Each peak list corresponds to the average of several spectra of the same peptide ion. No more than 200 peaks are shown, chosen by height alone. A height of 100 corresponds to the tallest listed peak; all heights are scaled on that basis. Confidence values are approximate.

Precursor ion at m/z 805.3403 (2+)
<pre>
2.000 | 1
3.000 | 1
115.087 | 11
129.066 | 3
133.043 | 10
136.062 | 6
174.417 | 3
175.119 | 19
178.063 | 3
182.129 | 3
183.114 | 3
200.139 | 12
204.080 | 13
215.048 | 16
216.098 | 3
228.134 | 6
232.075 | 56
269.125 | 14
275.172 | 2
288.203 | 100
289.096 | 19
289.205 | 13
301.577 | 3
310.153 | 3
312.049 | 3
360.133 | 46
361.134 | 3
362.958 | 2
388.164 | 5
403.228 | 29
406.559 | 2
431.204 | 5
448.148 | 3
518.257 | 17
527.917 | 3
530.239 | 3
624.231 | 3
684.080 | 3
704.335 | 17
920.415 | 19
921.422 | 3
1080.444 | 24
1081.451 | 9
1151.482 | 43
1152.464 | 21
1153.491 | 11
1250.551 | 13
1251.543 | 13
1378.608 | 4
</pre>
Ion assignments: y1 +R = 175.12 | y2 +I = 288.20 | y3 +D = 403.23 | y4 +N[Deamidated] = 518.26 | y5 +W = 704.34 | y7 +SE = 920.42 | y8 +C[Carbamidomethyl] = 1080.44 | y9 +A = 1151.48 | y10 +V = 1250.55 | y11 +Q = 1378.61 | b2 +AC[Carbamidomethyl] = 232.08 | b3 +Q = 360.13 | b5 +VA = 530.24 | a2 = 204.08 | int(QV-CO) = 200.14 | int(QV) = 228.13 | int(C[Carbamidomethyl]Q) = 289.10 | int(C[Carbamidomethyl]QV) = 388.16 | int(AC[Carbamidomethyl]SE) = 448.15 | Imm-C(cam) = 133.04 | y2+i = 289.21 | b3+i = 361.13 | y7+i = 921.42 | y8+i = 1081.45 | y10+i = 1251.54
Leading candidate: AC[Carbamidomethyl]QVAC[Carbamidomethyl]SEWN[Deamidated]DIR [0.99]
Mods: carbamidomethylation on C2, carbamidomethylation on C6 and deamidation on N10
Elemental formula: C65H100N20O24S2
Theoretical neutral mass: 1608.6661 Da
Order taken from the database: A1-C2, S7-E8

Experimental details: In terms of species, the sample is from Escherichia coli. The fragmentation method was HCD.